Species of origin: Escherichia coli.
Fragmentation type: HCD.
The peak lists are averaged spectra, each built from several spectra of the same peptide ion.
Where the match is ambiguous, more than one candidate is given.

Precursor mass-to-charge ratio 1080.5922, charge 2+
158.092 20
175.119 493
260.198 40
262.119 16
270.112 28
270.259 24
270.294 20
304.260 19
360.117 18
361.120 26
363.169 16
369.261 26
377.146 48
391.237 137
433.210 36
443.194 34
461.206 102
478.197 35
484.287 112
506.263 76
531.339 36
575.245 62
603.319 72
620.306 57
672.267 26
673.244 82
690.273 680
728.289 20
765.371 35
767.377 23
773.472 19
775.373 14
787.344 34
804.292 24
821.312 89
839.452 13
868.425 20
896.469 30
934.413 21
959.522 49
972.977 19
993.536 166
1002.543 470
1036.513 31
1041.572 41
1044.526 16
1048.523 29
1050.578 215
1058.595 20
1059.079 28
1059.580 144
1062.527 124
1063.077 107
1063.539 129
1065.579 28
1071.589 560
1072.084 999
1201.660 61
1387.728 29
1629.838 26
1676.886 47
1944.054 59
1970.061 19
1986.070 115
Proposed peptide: VLRDNVVIYEGELESLRR 0.90
Modified residues: none | Formula: C94H158N28O30 | Theoretical neutral mass: 2159.1699 Da | Cleavages seen: 6 of 17 | Protein: Translation initiation factor IF-2 (infB, P0A705) | Stretches of unproven order: V1-R3, N5-E10, G11-E12, L13-E14, S15-R17
Fragment ions:
158.092 20 y_1-NH3
175.119 493 y_1
260.198 40 unknown
262.119 16 unknown
270.112 28 unknown
270.259 24 unknown
270.294 20 unknown
304.260 19 unknown
360.117 18 unknown
361.120 26 unknown
363.169 16 unknown
369.261 26 b_3
377.146 48 unknown
391.237 137 unknown
433.210 36 unknown
443.194 34 unknown
461.206 102 unknown
478.197 35 unknown
484.287 112 b_4
506.263 76 unknown
531.339 36 y_4
575.245 62 unknown
603.319 72 unknown
620.306 57 unknown
672.267 26 unknown
673.244 82 unknown
690.273 680 unknown
728.289 20 unknown
765.371 35 unknown
767.377 23 unknown
773.472 19 y_6
775.373 14 unknown
787.344 34 unknown
804.292 24 unknown
821.312 89 unknown
839.452 13 unknown
868.425 20 unknown
896.469 30 y_15(2+)
934.413 21 unknown
959.522 49 y_8
972.977 19 unknown
993.536 166 b_17(2+)
1002.543 470 unknown
1036.513 31 unknown
1041.572 41 unknown
1044.526 16 unknown
1048.523 29 unknown
1050.578 215 unknown
1058.595 20 unknown
1059.079 28 unknown
1059.580 144 unknown
1062.527 124 unknown
1063.077 107 unknown
1063.539 129 unknown
1065.579 28 unknown
1071.589 560 p-H2O(2+)
1072.084 999 p-NH3(2+)
1201.660 61 b_10
1387.728 29 b_12
1629.838 26 b_14
1676.886 47 y_14
1944.054 59 unknown
1970.061 19 unknown
1986.070 115 b_17